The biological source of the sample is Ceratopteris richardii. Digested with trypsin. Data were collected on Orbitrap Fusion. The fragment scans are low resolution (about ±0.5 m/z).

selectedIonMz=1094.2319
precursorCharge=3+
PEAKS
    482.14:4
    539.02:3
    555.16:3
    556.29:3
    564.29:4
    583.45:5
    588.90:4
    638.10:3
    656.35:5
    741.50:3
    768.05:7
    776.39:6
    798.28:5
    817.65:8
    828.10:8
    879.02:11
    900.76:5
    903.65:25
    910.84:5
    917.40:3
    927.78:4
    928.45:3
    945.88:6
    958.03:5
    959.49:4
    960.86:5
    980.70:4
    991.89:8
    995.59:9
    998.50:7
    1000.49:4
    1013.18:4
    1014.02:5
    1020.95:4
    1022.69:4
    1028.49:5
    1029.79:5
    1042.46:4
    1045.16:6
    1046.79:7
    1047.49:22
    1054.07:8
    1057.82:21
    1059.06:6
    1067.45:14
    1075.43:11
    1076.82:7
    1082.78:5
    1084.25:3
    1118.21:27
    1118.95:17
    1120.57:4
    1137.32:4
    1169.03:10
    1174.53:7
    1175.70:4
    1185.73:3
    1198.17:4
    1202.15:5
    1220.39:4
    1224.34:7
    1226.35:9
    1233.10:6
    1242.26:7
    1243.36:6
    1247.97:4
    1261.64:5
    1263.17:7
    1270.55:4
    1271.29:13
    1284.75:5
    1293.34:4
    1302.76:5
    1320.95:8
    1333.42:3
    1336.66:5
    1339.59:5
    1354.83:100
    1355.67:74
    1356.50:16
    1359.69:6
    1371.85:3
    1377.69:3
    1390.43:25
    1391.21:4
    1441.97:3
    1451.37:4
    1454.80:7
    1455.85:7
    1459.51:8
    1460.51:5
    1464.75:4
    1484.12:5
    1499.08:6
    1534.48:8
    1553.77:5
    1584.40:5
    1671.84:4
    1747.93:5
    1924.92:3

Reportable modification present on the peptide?
Negative.

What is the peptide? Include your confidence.
AATEEAPAGFTPPQLKPDTPSPIFGGSTGGLLR (99%)

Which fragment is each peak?
| m/z | ion |
|---|---|
| 1354.83 | y(27)^2+ |
| 1118.21 | y(22)^2+ |
| 1390.43 | y(28)^2+ |
| 1169.03 | y(23)^2+ |
| 817.65 | y(9) |
| 900.76 | y(18)^2+ |
| 741.50 | b(8) |
| 1333.42 | b(27)^2+ |
| 1441.97 | y(15)-18 |

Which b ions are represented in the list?
b8 and b27.

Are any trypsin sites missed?
None were missed.

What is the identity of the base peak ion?
The peak at m/z 1354.83 is assigned to y(27)^2+, which represents the last 27 residues (PAGFTPPQLKPDTPSPIFGGSTGGLLR), charge 2+.

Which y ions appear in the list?
y9, y18, y22, y23, y27 and y28.